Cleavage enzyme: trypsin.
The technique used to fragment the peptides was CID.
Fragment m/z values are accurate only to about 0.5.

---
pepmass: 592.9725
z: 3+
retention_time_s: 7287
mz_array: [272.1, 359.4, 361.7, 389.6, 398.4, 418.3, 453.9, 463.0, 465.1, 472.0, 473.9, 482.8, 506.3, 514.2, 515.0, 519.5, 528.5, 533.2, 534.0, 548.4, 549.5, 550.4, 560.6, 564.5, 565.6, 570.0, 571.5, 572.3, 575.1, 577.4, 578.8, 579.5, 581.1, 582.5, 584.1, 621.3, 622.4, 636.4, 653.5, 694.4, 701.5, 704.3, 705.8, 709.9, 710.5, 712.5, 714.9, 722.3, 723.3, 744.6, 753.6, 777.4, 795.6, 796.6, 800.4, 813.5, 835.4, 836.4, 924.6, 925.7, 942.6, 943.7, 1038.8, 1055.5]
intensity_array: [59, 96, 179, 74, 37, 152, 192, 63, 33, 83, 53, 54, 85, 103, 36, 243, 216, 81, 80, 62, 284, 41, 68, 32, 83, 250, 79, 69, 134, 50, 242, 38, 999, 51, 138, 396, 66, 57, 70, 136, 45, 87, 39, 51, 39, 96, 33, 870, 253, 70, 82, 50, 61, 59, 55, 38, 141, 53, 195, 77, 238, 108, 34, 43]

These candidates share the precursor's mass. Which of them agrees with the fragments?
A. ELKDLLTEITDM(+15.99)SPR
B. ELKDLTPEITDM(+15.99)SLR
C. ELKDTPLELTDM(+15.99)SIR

Candidate A, ELKDLLTEITDM(+15.99)SPR.

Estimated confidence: high, 99%
What each peak is: 272.1 -> y2, 359.4 -> y3, 361.7 -> y6^2+, 418.3 -> y7^2+, 472.0 -> b8^2+, 482.8 -> y8^2+, 506.3 -> y4, 519.5 -> b9-H2O^2+, 528.5 -> b9^2+, 533.2 -> y9^2+, 570.0 -> b10-H2O^2+, 578.8 -> b10^2+, 621.3 -> y5, 622.4 -> y5 isotope, 636.4 -> b11^2+, 694.4 -> b6-H2O, 704.3 -> y6-H2O or y12^2+, 709.9 -> b12^2+, 712.5 -> b6, 722.3 -> y6, 723.3 -> y6 isotope, 753.6 -> b13^2+, 813.5 -> b7, 835.4 -> y7, 836.4 -> y7 isotope, 924.6 -> b8-H2O, 925.7 -> b8-H2O isotope, 942.6 -> b8, 943.7 -> b8 isotope